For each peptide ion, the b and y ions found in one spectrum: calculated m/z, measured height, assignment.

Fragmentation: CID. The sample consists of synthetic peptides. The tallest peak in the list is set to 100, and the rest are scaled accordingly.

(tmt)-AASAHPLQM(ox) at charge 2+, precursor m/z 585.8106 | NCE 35
294.11	10	y2
301.21	2	b1
334.19	8	b5 2+
372.24	2	b2
382.72	4	b6 2+
407.20	2	y3
435.71	1	y8 2+
439.26	23	b7 2+
459.28	3	b3
503.29	80	b8 2+
504.25	80	y4
530.31	16	b4
641.31	1	y5
667.37	100	b5
764.43	2	b6
870.41	1	y8
877.51	25	b7
1005.57	2	b8

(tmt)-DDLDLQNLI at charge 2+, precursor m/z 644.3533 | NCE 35
359.23	14	y3
487.29	14	y4
573.31	29	b3
600.37	29	y5
688.34	14	b4
801.42	43	b5
929.48	86	b6
1043.52	100	b7

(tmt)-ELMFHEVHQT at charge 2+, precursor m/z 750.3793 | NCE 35
248.12	6	y2
359.21	4	b1
385.18	15	y3
444.24	5	b5 2+
472.30	5	b2
484.25	7	y4
508.76	25	b6 2+
558.29	31	b7 2+
571.28	1	y9 2+
603.34	22	b3
613.29	39	y5
626.82	76	b8 2+
690.85	100	b9 2+
887.46	16	b5
897.42	3	y7
1016.51	40	b6
1028.46	2	y8
1115.58	60	b7
1141.55	2	y9
1252.63	8	b8

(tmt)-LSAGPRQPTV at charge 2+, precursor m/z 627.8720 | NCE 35
219.13	8	y2
316.19	23	y3
343.25	40	b1
406.25	78	b6 2+
413.23	2	y8 2+
430.29	29	b2
444.25	4	y4
456.75	37	y9 2+
470.28	50	b7 2+
501.32	32	b3
518.81	14	b8 2+
558.34	40	b4
569.33	60	b9 2+
600.35	3	y5
655.40	5	b5
697.40	17	y6
754.42	35	y7
811.50	27	b6
825.46	27	y8
912.49	100	y9
939.56	10	b7

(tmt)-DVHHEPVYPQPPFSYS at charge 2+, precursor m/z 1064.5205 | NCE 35
345.20	6	b1
444.27	3	b2
503.21	1	y4
581.32	9	b3
600.27	3	y5
603.81	3	b8 2+
697.32	100	y6
716.36	8	b10 2+
718.38	15	b4
764.89	2	b11 2+
813.42	1	b12 2+
842.89	1	y14 2+
847.43	62	b5
886.95	11	b13 2+
892.43	1	y15 2+
922.43	37	y8
930.47	5	b14 2+
944.48	2	b6
1012.00	11	b15 2+
1043.55	20	b7
1085.49	16	y9
1206.61	59	b8
1281.61	21	y11
1303.66	2	b9
1410.66	2	y12
1431.72	67	b10
1528.77	1	b11
1547.72	3	y13
1684.78	1	y14
1783.84	3	y15

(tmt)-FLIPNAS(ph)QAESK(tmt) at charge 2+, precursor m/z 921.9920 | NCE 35
376.28	13	y1
377.24	22	b1
463.31	11	y2
490.32	47	b2
572.27	2	y8 2+
592.35	5	y3
603.41	100	b3
620.79	12	y9 2+
663.39	6	y4
677.33	2	y10 2+
700.46	2	b4
733.88	24	y11 2+
791.45	13	y5
814.50	7	b5
885.54	16	b6
958.44	4	y6
1029.48	2	y7
1143.52	39	y8
1240.58	49	y9
1251.63	1	b9
1353.66	4	y10
1380.68	4	b10
1466.75	4	y11
1467.71	5	b11

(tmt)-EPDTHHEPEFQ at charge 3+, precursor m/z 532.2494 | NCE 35
294.14	9	y2
359.21	3	b1
405.20	1	b5 2+
456.27	2	b2
462.20	2	y7 2+
473.73	7	b6 2+
512.73	28	y8 2+
520.24	12	y4
538.25	11	b7 2+
571.29	19	b3
586.78	3	b8 2+
618.77	2	y10 2+
649.28	2	y5
651.30	52	b9 2+
672.34	2	b4
724.84	100	b10 2+
809.40	3	b5
1075.50	2	b7